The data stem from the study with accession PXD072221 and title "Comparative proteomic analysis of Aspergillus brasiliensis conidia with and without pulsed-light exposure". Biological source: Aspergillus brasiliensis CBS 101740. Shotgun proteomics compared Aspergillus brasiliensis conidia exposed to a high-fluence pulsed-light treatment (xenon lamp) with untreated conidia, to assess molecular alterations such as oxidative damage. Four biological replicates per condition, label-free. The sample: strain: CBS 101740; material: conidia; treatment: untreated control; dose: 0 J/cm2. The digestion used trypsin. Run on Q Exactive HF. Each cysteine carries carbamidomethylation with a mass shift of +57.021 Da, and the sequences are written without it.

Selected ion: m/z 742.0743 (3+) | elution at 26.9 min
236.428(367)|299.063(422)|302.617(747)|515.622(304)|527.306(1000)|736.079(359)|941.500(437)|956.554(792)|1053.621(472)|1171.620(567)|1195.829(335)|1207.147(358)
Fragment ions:
- y9, 956.554
- y10 +P, 1053.621
- y10²⁺, 527.306
- y17²⁺, 941.500
- b10, 1171.620
- precursor-H2O³⁺, 736.079
Possible sequences:
1. KTIHVSQTEFPPKSPTIASR (60%)
Observed mass: 2223.201 Da